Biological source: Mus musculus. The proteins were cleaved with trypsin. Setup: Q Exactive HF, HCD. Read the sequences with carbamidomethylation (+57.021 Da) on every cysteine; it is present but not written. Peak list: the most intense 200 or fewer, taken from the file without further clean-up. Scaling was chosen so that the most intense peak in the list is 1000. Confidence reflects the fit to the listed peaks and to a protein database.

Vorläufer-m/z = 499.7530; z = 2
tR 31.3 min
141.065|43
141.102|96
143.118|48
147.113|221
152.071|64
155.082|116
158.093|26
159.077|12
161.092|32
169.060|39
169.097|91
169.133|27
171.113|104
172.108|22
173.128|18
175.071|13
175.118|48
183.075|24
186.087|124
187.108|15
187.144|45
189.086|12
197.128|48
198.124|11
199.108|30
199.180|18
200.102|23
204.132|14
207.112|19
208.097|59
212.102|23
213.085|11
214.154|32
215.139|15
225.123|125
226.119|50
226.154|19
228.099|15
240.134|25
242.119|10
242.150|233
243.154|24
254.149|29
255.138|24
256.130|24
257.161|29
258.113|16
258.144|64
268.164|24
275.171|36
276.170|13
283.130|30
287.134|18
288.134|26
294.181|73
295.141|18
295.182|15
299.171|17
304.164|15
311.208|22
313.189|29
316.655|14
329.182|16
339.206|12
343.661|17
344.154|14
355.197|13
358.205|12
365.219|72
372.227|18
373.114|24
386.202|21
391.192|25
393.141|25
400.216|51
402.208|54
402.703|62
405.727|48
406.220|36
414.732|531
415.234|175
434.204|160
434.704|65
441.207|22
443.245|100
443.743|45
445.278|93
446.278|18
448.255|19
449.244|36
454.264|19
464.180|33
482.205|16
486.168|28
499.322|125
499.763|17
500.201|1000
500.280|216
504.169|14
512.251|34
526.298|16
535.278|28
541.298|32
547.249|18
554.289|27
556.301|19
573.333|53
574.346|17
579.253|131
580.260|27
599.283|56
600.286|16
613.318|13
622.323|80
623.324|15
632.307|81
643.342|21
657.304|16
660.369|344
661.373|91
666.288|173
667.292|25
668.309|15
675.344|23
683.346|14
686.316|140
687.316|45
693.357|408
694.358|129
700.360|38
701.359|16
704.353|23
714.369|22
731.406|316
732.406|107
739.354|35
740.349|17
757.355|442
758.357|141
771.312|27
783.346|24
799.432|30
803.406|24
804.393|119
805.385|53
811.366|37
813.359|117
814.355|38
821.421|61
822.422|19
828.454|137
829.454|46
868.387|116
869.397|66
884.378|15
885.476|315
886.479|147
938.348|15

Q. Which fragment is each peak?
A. y(1) 147.11; a(2) 214.15; b(2)-NH3 225.12; b(2) 242.15; b(2) 13C 243.15; y(2)-H2O 276.17; internal QAS 287.13; y(2) 294.18; y(2) 13C 295.18; b(3) 313.19; y(6)++ 343.66; y(3) 365.22; a(4) 372.23; internal ASSM[Oxidation] 393.14; b(4) 400.22; y(8)-H2O++ 434.20; y(8)-H2O++ 13C 434.70; y(4)-CH4SO 448.26; y(4) 512.25; y(5) 599.28; y(5) 13C 600.29; y(6)-CH4SO 622.32; y(6)-CH4SO 13C 623.32; y(6)-H2O 668.31; y(6) 686.32; y(6) 13C 687.32; y(7)-CH4SO 693.36; y(7)-CH4SO 13C 694.36; y(7)-H2O 739.35; y(7) 757.36; y(7) 13C 758.36; y(8)-NH3 868.39; y(8)-NH3 13C 869.40

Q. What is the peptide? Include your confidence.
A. IQASSM[Oxidation]AFK
Match confidence: 0.99
Probable co-eluting peptide: IGPASQGLQK [z=2] - b(2) 171.11; b(3) 268.16; y(2) 275.17; y(4) 445.28; b(6) 554.29; y(5) 573.33; y(6) 660.37; y(7) 731.41; y(8) 828.45; y(9) 885.48